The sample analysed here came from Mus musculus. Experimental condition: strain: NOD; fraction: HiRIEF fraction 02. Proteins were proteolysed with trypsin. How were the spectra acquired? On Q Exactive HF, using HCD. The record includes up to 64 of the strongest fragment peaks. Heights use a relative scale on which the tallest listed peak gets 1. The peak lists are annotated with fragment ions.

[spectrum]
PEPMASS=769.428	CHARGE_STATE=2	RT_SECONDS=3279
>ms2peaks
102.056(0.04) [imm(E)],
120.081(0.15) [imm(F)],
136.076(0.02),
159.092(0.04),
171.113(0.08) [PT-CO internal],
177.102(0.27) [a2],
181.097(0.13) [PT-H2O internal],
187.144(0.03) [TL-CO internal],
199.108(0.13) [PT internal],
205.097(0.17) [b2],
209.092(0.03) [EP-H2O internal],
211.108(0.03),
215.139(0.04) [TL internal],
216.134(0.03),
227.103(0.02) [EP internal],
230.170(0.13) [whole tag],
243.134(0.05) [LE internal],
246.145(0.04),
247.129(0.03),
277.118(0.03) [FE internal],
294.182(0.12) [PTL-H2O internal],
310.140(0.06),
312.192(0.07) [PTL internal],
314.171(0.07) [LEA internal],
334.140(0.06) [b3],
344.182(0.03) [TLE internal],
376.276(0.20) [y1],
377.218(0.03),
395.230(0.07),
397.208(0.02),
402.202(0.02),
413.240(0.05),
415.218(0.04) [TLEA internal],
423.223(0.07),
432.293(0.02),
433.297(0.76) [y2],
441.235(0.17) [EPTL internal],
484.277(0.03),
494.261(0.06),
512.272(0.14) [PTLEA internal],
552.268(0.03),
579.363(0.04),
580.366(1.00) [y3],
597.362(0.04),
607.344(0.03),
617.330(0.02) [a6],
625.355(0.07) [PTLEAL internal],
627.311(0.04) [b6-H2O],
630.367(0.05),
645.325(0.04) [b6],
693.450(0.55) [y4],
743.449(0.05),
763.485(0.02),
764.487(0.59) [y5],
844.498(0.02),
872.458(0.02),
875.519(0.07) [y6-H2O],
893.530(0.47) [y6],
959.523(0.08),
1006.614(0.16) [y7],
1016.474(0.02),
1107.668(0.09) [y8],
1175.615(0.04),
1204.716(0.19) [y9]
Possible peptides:
1. GFEPTLEALFGK(tmt) (secure)
PTMs: a TMT 6/10/11-plex tag on K12
Elemental formula: C70[13C]4H113N14[15N]O20
Intensity explained: 86%
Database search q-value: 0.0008
Measured neutral mass: 1536.841 Da
Order taken from the database: G1-F2